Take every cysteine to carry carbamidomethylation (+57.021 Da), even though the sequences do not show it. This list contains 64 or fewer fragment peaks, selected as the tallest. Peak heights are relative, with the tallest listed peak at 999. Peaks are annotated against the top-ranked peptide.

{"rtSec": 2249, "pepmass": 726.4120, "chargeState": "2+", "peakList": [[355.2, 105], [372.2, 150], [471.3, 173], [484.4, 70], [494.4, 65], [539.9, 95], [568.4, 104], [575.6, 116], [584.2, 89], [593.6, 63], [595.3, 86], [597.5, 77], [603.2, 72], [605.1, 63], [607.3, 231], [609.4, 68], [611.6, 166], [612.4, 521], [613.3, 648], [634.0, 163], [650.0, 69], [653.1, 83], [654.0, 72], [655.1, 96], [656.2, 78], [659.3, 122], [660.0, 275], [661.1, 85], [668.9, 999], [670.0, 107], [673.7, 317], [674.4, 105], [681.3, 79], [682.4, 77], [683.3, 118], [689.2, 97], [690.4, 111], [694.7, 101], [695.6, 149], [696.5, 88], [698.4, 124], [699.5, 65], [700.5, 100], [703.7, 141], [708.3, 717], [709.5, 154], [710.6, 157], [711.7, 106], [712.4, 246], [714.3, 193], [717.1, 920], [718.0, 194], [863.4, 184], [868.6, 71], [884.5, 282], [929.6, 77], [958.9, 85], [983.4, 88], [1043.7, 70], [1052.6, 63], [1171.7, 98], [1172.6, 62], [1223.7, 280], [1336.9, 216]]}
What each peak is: no assignments
Possible sequences: no reliable match
Observed mass: 1450.809 Da

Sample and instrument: Organism of origin: Bacillus subtilis subsp. subtilis str. 168. Recorded for this sample: strain: 168 trp+; material: cells (intracellular proteins); extract: Lys-C digest; method: LTQ Orbitrap Elite, CID. MS2 fragmentation method: CID. Fragment tolerance: 0.5 m/z.